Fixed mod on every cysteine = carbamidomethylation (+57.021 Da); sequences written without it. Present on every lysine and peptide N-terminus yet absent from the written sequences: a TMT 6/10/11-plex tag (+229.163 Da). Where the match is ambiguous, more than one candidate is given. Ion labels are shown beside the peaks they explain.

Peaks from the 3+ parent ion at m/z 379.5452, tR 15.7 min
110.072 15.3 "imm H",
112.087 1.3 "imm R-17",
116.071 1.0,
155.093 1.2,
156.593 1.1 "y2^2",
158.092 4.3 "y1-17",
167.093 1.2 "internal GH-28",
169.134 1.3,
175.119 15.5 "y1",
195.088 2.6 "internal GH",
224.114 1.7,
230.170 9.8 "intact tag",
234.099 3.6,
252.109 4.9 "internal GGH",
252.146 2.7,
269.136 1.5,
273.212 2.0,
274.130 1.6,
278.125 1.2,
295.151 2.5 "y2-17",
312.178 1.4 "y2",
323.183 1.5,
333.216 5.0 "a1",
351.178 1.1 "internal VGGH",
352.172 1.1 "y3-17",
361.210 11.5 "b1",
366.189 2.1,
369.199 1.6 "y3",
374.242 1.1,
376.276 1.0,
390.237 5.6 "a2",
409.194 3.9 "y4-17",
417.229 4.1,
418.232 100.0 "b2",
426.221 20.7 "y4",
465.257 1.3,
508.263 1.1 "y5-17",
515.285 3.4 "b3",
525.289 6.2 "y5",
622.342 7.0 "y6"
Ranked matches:
1. MGPPVGGHR [0.99]
Calculated mass: 1135.6123 Da
Mass error: +1.3 ppm
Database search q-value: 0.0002
Observed mass: 1135.614 Da
Order taken from the database: none

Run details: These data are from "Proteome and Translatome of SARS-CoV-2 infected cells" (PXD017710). Source organism: Homo sapiens. Sample details: run type: fraction series; material: cells; fraction: 5. Protease for the digest: trypsin. The measurements used Q Exactive HF as the mass spectrometer and HCD for fragmentation.